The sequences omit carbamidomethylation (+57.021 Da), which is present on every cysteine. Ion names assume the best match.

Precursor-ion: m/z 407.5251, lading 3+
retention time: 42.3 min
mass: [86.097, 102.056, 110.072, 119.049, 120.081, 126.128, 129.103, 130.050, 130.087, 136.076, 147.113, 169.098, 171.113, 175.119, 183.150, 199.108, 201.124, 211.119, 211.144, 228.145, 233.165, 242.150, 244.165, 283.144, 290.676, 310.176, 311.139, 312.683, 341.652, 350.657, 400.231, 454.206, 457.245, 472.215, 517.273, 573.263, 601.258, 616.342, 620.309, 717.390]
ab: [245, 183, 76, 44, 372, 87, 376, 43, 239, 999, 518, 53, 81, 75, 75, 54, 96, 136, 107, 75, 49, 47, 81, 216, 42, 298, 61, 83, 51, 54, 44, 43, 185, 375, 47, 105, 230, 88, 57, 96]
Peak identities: 102.056 = imm E | 120.081 = imm F | 129.103 = y1-H2O | 130.087 = y1-NH3 | 136.076 = imm Y | 147.113 = y1 | 211.119 = b2-NH3 | 228.145 = b2 | 283.144 = internal YF-CO | 310.176 = y2 | 311.139 = internal YF | 454.206 = b4-H2O | 457.245 = y3 | 472.215 = b4 | 573.263 = a5 | 601.258 = b5 | 620.309 = y4
Suggested sequence: AREDEYFYK (99%)
Formula: C56H77N13O18
Error: +2.1 ppm
Precursor neutral mass: 1219.553 Da
Termini: one end was not made by the enzyme
Residues whose order the peaks leave open: A1-R2, E3-D4

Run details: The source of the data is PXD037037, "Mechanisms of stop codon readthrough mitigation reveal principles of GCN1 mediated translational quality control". The study's record names Caenorhabditis elegans and Homo sapiens. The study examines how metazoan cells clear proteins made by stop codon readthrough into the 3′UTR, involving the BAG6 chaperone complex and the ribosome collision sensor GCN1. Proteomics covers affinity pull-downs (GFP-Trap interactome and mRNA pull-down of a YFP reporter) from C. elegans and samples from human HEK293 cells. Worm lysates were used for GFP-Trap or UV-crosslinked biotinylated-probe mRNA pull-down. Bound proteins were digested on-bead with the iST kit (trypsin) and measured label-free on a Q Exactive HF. Proteins were cut into peptides with trypsin. The measurements used Q Exactive HF as the mass spectrometer and HCD for fragmentation.